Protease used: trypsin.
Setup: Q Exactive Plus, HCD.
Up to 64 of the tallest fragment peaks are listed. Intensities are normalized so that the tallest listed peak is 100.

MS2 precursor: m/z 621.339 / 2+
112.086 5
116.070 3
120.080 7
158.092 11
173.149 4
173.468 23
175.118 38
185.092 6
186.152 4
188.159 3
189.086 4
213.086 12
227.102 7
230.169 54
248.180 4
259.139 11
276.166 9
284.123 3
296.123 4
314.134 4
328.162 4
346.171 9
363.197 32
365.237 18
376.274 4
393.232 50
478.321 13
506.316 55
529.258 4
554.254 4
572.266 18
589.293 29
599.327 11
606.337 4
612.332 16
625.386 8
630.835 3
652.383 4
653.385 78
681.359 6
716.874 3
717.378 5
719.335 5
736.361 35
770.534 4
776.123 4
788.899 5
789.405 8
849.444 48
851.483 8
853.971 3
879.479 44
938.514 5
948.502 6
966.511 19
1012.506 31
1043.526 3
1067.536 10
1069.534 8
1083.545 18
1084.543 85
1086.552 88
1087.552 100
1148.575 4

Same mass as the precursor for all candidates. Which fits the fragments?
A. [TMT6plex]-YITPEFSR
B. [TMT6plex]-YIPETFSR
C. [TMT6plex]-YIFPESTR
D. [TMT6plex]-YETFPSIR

[TMT6plex]-YIFPESTR, option C. Compare the matched b and y ions: 5 for A, 5 for B, 11 for C and 3 for D.

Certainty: 0.99
Fragment matches:
mz,ion
653.385,b3
506.316,b2
230.169,intact tag
393.232,b1
849.444,y7
879.479,b5
175.118,y1
736.361,y6
363.197,y3
589.293,y5
966.511,b6
572.266,y5-NH3
365.237,a1
612.332,precursor-H2O++
478.321,a2
158.092,y1-NH3
259.139,y2-NH3
346.171,y3-NH3
276.166,y2
851.483,a5
625.386,a3
227.102,internal PE
120.080,F immonium
948.502,b6-H2O
719.335,y6-NH3
112.086,R-NH3 immonium
938.514,a6
314.134,internal PES
296.123,internal PES-H2O
189.086,internal ST